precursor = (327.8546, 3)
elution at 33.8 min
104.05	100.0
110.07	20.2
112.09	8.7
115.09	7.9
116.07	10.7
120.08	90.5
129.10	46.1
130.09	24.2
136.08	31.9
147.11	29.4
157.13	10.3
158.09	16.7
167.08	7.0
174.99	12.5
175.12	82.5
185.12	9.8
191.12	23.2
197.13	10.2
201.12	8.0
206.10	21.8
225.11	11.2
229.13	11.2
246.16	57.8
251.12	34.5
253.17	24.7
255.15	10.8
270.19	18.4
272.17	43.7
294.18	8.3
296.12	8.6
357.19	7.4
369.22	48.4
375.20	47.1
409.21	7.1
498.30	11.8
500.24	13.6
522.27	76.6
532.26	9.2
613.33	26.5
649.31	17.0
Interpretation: IRVEDPPR
Confidence: confident, 98%
Formula: C42H72N14O13; Precursor error: +1.7 ppm
Peak assignments: immonium R-NH3 112.09; y1-NH3 158.09; y1 175.12; y3²⁺ 185.12; b2-NH3 253.17; y2-NH3 255.15; b2 270.19; y2 272.17; y3 369.22; b4 498.30; int(RVED) 500.24; b5 613.33

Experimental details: The sample comes from Bombyx mori. Recorded for this sample: material: whole animal; time: egg, freshly laid (white); stage: egg. Cleaved with trypsin. Measured on Orbitrap Exploris 480 (HCD).